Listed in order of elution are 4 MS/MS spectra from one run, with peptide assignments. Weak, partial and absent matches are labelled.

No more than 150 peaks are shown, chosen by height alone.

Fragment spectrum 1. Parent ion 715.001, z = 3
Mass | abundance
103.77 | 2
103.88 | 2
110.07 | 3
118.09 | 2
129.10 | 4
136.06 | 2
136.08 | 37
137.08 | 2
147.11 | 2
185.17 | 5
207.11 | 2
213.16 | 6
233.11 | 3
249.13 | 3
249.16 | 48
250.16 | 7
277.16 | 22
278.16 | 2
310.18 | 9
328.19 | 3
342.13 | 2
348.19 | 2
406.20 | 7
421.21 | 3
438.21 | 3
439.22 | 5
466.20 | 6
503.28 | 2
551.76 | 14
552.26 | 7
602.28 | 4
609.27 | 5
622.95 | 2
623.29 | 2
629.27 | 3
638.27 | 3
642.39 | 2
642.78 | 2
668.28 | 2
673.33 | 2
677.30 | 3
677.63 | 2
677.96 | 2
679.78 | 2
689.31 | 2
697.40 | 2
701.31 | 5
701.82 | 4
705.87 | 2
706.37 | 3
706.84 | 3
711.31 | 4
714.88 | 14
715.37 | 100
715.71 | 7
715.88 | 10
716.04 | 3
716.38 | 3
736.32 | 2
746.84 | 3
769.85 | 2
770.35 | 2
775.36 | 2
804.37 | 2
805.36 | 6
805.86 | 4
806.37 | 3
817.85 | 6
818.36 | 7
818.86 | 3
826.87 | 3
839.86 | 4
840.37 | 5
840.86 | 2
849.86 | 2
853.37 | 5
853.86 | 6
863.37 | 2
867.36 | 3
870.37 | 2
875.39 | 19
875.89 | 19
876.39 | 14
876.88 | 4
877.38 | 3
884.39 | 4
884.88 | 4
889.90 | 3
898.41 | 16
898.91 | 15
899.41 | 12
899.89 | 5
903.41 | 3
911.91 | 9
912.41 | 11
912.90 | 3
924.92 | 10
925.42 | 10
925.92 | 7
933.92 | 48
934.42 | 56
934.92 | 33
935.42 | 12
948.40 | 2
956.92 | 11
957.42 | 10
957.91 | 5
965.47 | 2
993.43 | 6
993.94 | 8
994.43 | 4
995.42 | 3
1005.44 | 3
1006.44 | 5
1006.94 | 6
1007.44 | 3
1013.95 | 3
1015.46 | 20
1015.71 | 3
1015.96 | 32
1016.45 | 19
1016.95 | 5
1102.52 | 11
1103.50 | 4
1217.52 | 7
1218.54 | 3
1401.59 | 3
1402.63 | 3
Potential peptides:
1) IYAGEAHPHEAQKPETLDV + a calcium ion in place of two protons (+37.947 Da) (site open)	good
Measured neutral mass: 2141.981 Da
Assigned peaks: 934.42: y17²⁺ M+1 | 249.16: a2 | 933.92: y17²⁺ | 136.08: imm. Y | 934.92: y17²⁺ M+2 | 1015.96: y18²⁺ M+1 | 277.16: b2 | 1015.46: y18²⁺ | 1016.45: y18²⁺ M+2 | 898.41: y16²⁺ | 898.91: y16²⁺ M+1 | 935.42: y17²⁺ M+3 | 899.41: y16²⁺ M+2 | 924.92: y17-H2O²⁺ | 925.42: y17-H2O²⁺ M+1 | 925.92: y17-H2O²⁺ M+2 | 250.16: a2 M+1 | 805.36: y14²⁺ | 1006.94: y18-H2O²⁺ M+1 | 701.31: y12²⁺ | 840.37: b15-NH3²⁺ | 1016.95: y18²⁺ M+3 | 1006.44: y18-H2O²⁺ | 805.86: y14²⁺ M+1 | 839.86: b15-H2O²⁺ | 233.11: y2 | 110.07: imm. H | 806.37: y14²⁺ M+2 | 328.19: y3-H2O | 889.90: y16-NH3²⁺ | 1007.44: y18-H2O²⁺ M+2 | 677.30: y18³⁺ | 278.16: b2 M+1 | 770.35: y13²⁺ M+1 | 622.95: y17³⁺ | 623.29: y17³⁺ M+1 | 118.09: y1 | 673.33: y6 | 775.36: b14-H2O²⁺ | 677.96: y18³⁺ M+2 | 769.85: y13²⁺ | 677.63: y18³⁺ M+1 | 137.08: imm. Y M+1 | 348.19: b3

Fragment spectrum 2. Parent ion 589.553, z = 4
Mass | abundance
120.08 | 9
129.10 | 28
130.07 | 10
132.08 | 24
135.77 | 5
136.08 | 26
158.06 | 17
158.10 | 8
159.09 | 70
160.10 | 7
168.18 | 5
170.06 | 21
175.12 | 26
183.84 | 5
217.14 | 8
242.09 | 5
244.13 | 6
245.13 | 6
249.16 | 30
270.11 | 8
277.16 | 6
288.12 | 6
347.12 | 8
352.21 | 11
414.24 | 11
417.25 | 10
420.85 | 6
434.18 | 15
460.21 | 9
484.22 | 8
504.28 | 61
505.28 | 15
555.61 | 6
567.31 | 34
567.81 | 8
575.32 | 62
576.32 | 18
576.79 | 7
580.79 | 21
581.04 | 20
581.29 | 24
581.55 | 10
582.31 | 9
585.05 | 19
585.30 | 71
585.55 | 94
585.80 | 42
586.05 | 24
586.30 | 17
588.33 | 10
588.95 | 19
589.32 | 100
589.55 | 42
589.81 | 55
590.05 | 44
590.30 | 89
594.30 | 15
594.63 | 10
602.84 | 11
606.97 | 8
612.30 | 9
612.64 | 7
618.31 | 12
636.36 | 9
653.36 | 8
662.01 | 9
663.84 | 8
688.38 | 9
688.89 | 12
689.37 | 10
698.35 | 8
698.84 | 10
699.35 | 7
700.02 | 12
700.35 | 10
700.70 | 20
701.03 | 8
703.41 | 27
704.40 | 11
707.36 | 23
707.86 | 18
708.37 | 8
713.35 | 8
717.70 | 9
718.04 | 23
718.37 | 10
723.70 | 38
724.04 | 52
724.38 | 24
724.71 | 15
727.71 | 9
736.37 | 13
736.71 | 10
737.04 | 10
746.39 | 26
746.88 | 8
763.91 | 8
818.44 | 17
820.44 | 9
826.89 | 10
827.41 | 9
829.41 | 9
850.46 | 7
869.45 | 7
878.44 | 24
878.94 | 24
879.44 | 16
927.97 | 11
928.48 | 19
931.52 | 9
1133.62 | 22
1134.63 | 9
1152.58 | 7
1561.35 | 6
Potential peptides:
1) WADKVGGDISIMLLDKASLER and a potassium ion in place of a proton (+37.956 Da), position not fixed by the fragments	good
Measured neutral mass: 2354.183 Da
Assigned peaks: 585.55: precursor-NH3⁴⁺ M+1 | 585.30: precursor-NH3⁴⁺ | 159.09: imm. W | 575.32: y5 | 504.28: y4 | 724.04: y20³⁺ M+1 | 585.80: precursor-NH3⁴⁺ M+2 | 589.55: precursor⁴⁺ | 723.70: y20³⁺ | 703.41: y6 | 175.12: y1 | 878.44: y16²⁺ | 724.38: y20³⁺ M+2 | 586.05: precursor-NH3⁴⁺ M+3 | 928.48: y17²⁺ M+1 | 585.05: precursor-H2O⁴⁺ | 576.32: y5 M+1 | 818.44: y7 | 594.30: b16³⁺ | 724.71: y20³⁺ M+3 | 434.18: b8²⁺ | 505.28: y4 M+1 | 688.89: y12²⁺ M+1 | 700.02: y19³⁺ | 352.21: y6²⁺ | 927.97: y17²⁺ | 826.89: b15²⁺ | 700.35: y19³⁺ M+1 | 417.25: y3 | 594.63: b16³⁺ M+1 | 636.36: y11-NH3²⁺ | 688.38: y12²⁺ | 931.52: y8 | 582.31: b5-H2O | 484.22: b4-NH3 | 217.14: internal IM-CO | 869.45: y16-H2O²⁺ | 160.10: imm. W M+1 | 244.13: y4-NH3²⁺ | 245.13: internal IM

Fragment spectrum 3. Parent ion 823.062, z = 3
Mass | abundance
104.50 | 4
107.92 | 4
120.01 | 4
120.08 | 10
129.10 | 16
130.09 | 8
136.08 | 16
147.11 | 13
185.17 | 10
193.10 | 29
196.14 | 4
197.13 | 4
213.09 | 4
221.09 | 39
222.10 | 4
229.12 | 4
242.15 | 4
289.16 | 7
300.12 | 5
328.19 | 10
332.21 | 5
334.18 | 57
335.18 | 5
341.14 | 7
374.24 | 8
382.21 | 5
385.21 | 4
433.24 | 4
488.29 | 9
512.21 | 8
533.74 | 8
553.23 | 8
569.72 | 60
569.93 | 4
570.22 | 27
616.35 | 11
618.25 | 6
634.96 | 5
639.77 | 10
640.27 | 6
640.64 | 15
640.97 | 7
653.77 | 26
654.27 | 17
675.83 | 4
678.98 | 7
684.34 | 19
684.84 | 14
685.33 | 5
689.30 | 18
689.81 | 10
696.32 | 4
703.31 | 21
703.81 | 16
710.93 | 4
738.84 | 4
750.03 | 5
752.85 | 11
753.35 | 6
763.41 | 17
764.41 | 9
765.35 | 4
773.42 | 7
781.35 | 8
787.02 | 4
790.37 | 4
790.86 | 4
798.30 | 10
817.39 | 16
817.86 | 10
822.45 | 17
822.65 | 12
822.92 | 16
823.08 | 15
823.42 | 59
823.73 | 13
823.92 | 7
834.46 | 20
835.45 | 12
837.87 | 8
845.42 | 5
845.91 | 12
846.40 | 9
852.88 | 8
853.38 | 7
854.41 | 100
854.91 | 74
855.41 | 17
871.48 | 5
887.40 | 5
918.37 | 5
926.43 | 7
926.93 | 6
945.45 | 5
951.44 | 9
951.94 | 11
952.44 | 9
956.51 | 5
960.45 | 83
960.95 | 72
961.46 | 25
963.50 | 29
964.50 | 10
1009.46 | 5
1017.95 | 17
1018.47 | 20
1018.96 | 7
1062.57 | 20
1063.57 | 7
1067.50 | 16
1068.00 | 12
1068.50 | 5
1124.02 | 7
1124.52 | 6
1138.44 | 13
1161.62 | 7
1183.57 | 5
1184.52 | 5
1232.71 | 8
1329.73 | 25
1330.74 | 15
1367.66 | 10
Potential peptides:
1) GYLVDPDPQDPAVVEAFQNGAVK plus a potassium ion in place of a proton (+37.956 Da), site not determined	good
Measured neutral mass: 2466.164 Da
Assigned peaks: 960.45: y18²⁺ | 960.95: y18²⁺ M+1 | 334.18: b3 | 221.09: b2 | 963.50: y9 | 193.10: a2 | 961.46: y18²⁺ M+2 | 1329.73: y13 | 834.46: y8 | 1062.57: y10 | 763.41: y7 | 1017.95: y19²⁺ | 136.08: imm. Y | 129.10: y1-H2O | 817.39: precursor-NH3³⁺ | 1067.50: y20²⁺ | 1330.74: y13 M+1 | 147.11: y1 | 1138.44: b10 | 1068.00: y20²⁺ M+1 | 616.35: y6 | 951.94: y18-NH3²⁺ | 798.30: b7 | 120.08: imm. F | 328.19: internal LVD | 964.50: y9 M+1 | 488.29: y5 | 952.44: y18-NH3²⁺ M+1 | 764.41: y7 M+1 | 951.44: y18-H2O²⁺ | 374.24: y4 | 130.09: y1-NH3 | 1063.57: y10 M+1 | 341.14: internal PQD | 1161.62: y11 | 1124.02: y21²⁺ | 1124.52: y21²⁺ M+1 | 1009.46: y19-NH3²⁺ | 382.21: y7²⁺ | 1068.50: y20²⁺ M+2 | 335.18: b3 M+1 | 213.09: internal DP | 222.10: b2 M+1 | 433.24: b4

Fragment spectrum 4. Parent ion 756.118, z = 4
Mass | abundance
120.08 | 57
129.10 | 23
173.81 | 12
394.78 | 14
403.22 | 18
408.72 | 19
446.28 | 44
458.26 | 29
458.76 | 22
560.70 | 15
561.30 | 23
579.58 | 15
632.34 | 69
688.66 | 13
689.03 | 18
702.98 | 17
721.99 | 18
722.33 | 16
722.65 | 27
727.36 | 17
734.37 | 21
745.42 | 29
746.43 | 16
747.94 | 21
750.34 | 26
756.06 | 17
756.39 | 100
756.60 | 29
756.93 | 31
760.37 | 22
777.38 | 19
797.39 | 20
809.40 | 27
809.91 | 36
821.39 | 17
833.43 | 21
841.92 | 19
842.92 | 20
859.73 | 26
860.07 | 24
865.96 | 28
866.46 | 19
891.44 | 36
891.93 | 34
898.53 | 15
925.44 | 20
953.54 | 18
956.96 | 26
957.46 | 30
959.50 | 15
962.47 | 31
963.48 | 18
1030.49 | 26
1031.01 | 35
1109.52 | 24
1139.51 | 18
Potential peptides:
1) FTTRNNVEFMVETEAAVEGLLADLASR plus a calcium ion in place of two protons (+37.947 Da), site not determined	tentative
Measured neutral mass: 3020.443 Da
Assigned peaks: 632.34: y6 | 120.08: imm. F | 446.28: y4 | 891.44: y17²⁺ | 891.93: y17²⁺ M+1 | 962.47: b8 | 957.46: y18²⁺ M+1 | 745.42: y7 | 956.96: y18²⁺ | 1030.49: y19²⁺ | 561.30: y5 | 734.37: b6 | 833.43: b7 | 841.92: y16²⁺ | 777.38: y15²⁺ | 963.48: b8 M+1 | 746.43: y7 M+1

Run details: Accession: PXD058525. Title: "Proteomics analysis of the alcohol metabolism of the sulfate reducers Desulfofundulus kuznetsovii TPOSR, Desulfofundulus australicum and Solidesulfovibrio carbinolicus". Mid-exponential cells pelleted, sonicated, reduced (DTT), urea-denatured, acrylamide-alkylated, protein aggregation capture on magnetic beads, on-bead trypsin digestion, C8 cleanup; label-free nLC-MS/MS on Orbitrap Exploris 480. Sample conditions: material: cells; genotype: wild type; treatment: electron donor: ethanol; dose: 20 mM; medium: sulfate basal medium with cobalt and vitamin B12; time: mid-exponential phase. Cleaved with trypsin. These are HCD spectra acquired on Orbitrap Exploris 480.